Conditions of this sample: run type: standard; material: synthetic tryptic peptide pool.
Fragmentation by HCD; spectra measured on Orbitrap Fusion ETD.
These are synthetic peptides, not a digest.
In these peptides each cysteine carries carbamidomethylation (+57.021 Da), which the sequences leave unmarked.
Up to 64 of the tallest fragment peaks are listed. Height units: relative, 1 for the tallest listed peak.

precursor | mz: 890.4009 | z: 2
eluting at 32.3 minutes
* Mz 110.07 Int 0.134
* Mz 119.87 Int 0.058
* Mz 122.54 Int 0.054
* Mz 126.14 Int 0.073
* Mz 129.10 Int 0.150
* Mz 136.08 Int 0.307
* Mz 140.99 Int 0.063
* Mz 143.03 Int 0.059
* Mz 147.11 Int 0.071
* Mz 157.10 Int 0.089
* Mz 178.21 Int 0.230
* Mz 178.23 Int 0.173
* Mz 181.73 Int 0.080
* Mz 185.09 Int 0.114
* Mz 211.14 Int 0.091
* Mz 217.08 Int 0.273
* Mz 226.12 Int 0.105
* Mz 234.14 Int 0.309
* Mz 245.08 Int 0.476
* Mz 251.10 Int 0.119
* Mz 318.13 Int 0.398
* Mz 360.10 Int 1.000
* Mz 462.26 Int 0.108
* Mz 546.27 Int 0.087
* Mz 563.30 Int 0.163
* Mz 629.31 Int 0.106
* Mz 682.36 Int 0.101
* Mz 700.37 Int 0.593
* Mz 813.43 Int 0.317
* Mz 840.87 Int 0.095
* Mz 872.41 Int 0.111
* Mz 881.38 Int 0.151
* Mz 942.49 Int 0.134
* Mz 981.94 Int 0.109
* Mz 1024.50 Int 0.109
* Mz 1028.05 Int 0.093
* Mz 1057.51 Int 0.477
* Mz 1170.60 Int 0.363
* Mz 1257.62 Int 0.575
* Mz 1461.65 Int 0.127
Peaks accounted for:
147.11	y1
234.14	y2
462.26	y4
563.30	y5
700.37	y6
813.43	y7
942.49	y8
1057.51	y9
1170.60	y10
1257.62	y11
629.31	y11++
245.08	b2
360.10	b3
129.10	y1-H2O
546.27	y5-NH3
682.36	y6-H2O
217.08	a2
881.38	p-H2O++
251.10	internal YS
110.07	immonium H
136.08	immonium Y
Call: DEDYSLDEIHTEVSK
Probability: 99%
Elemental formula: C75H114N18O32
Monoisotopic mass: 1778.7847 Da
Explained intensity: 73%
Bond coverage: 12 of 14
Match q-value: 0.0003
Measured neutral mass: 1778.787 Da
Specificity: one end was not made by the enzyme